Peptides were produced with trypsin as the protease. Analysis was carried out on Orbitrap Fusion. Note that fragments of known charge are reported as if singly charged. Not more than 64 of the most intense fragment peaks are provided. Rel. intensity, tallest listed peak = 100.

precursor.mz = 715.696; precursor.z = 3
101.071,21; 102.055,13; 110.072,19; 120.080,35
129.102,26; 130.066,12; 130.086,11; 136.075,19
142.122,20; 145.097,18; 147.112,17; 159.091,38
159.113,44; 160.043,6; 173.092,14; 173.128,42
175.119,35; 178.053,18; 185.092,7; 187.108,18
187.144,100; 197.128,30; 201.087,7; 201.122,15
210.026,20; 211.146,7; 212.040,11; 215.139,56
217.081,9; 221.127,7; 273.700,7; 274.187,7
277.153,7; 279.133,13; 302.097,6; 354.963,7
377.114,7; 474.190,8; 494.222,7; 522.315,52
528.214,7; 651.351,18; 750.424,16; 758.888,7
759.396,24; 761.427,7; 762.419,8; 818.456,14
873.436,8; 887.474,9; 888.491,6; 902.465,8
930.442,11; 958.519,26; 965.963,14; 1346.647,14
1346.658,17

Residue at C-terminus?
R (arginine).

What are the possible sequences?
1. ITADDLGIWSDAHVEPLHR - 99%

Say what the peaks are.
a(2) (187.144), b(2) (215.139), y(4) (522.315), Imm-W (159.091), y(1) (175.119), b(2)-H2O (197.128), y(8) (958.519), Imm-H (110.072), y(5) (651.351), int TA-CO (145.097), y(11) (1346.658), y(6) (750.424), y(17)^2 (965.963), int TA (173.092), Imm-E (102.055), y(16)^2 (930.442), y(7) (887.474), y(13)^2 (758.888), int ADD (302.097)

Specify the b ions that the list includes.
b2.

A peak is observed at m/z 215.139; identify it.
The ion b(2) gives the peak at m/z 215.139; it corresponds to the first 2 residues (IT), charge 1+.

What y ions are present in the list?
y1, y4, y5, y6, y7, y8, y11, y13, y16 and y17.